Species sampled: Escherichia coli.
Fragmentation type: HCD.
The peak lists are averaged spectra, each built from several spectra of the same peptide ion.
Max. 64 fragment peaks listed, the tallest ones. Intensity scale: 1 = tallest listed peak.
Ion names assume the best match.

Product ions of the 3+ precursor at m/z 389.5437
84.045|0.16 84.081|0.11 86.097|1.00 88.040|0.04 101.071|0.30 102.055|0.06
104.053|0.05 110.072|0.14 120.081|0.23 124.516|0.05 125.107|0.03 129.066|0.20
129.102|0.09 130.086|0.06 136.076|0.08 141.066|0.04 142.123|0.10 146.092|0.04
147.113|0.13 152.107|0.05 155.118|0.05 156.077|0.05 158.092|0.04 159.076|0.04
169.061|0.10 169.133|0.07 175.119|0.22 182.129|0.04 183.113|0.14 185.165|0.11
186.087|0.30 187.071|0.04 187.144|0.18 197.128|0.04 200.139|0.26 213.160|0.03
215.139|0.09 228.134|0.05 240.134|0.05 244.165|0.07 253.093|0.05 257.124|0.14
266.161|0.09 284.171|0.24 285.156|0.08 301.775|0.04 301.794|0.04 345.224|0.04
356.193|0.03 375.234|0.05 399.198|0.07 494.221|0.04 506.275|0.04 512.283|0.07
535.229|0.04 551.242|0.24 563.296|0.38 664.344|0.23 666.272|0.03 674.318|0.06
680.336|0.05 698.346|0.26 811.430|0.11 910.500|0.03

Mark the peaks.
m/z 147.113: y1 +K
m/z 284.171: y2 +H
m/z 399.198: y3 +D
m/z 512.283: y4 +L
m/z 698.346: y6 +GE
m/z 811.430: y7 +L
m/z 910.500: y8 +V
m/z 129.066: b2 +AG
m/z 257.124: b3 +Q
m/z 356.193: b4 +V
m/z 129.102: y1-H2O
m/z 130.086: y1-NH3
m/z 266.161: y2-H2O
m/z 680.336: y6-H2O
m/z 101.071: a2
m/z 285.156: int GQV
m/z 84.045: immonium E-H2O
m/z 84.081: immonium K-NH3
m/z 86.097: immonium L/I
m/z 88.040: immonium D
m/z 102.055: immonium E
m/z 110.072: immonium H

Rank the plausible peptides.
1) AGQVLGELDHK, 99%

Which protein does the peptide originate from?
UPF0194 membrane protein YbhG (ybhG, P75777), residues 68 to 78.